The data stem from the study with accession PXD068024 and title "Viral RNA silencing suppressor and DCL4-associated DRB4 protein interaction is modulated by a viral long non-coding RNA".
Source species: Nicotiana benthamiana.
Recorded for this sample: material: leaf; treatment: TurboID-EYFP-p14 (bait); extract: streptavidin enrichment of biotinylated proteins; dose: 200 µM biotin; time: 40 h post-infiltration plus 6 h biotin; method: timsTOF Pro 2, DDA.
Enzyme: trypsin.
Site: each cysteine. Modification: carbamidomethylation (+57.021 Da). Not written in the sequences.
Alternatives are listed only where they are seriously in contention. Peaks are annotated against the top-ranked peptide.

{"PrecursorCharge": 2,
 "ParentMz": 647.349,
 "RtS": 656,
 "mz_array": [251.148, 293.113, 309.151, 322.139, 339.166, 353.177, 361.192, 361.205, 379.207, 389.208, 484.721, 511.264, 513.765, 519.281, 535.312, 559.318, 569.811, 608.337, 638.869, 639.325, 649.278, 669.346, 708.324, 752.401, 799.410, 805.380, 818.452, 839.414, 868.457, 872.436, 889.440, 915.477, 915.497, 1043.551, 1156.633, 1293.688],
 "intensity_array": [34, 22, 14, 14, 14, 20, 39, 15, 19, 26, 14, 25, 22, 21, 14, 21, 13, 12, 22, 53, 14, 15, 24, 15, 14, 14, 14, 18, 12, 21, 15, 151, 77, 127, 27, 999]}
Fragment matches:
389.208,y3
559.318,y5
818.452,y8
915.497,y9
1043.551,y10
1156.633,y11
251.148,b2
379.207,b3
513.765,y10-NH3++
569.811,y11-H2O++
361.192,b3-H2O
1293.688,p
Peptide matches:
1. HLQPTASAVVDR (confident, 99%)
Modified residues: none | Elemental formula: C55H92N18O18 | Intensity explained: 71% | Bonds covered: 6 of 11 | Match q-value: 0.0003 | From protein: Uncharacterized protein LOC107761629 (LOC107761629, A0AC58T9L0) | Stretches of unproven order: T5-S7, A8-V9, V10-R12